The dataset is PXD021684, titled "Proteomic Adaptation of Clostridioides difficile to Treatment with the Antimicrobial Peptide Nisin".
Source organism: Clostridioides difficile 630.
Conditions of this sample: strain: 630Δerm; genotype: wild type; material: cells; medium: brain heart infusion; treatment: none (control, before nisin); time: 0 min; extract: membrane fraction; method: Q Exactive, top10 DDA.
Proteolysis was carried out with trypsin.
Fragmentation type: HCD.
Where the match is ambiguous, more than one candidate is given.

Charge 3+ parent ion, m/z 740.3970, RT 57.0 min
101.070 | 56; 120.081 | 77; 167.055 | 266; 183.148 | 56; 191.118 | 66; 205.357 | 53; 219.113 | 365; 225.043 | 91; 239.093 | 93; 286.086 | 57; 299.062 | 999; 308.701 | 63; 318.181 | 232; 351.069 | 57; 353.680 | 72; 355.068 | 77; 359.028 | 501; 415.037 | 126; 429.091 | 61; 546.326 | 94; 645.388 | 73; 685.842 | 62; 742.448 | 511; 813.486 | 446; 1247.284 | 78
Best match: AFVVGGTGLADAM(+15.99)SIAPVASQLK, 0.90
PTMs: oxidation on M13 | Molecular formula: C98H163N25O31S | Calculated mass: 2218.1668 Da | Share of listed intensity explained: 41% | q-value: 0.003 | Precursor neutral mass: 2218.169 Da
Peak annotations:
| m/z | ion |
|---|---|
| 101.070 | imm(Q) |
| 120.081 | imm(F) |
| 191.118 | a2 |
| 219.113 | b2 |
| 318.181 | b3 |
| 546.326 | y5 |
| 645.388 | y6 |
| 742.448 | y7 |
| 813.486 | y8 |